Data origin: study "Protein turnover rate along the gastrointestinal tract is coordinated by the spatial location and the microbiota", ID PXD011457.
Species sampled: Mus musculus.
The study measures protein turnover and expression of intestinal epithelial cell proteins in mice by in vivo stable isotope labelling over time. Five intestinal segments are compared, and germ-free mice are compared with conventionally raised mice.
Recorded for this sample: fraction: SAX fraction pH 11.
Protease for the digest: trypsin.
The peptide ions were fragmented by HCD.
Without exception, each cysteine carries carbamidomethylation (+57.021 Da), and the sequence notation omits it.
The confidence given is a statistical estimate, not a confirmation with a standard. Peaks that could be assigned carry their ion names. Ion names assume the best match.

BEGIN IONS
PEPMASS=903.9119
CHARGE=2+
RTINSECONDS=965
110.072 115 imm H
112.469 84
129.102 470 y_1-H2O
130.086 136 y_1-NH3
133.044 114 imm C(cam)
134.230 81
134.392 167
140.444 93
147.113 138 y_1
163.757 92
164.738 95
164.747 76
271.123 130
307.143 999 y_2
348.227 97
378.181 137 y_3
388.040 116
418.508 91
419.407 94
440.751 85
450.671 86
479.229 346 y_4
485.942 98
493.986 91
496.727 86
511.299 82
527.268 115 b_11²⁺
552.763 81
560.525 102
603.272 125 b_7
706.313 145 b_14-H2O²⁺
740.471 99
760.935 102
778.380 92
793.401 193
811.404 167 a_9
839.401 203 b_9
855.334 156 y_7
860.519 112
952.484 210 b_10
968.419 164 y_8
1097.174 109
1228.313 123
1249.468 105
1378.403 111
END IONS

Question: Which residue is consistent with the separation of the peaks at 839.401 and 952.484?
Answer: The separation is 113.083, consistent with leucine or isoleucine (L/I) at residue mass 113.084.

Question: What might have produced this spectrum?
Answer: KGSGGSEHVLTCDTACK
Estimated confidence: 99%

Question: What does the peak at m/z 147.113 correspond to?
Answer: The ion y_1 accounts for m/z 147.113: the last residue (K), charge 1+.

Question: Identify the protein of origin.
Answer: Transmembrane protein 214 (Tmem214, Q8BM55), residues 453 to 469.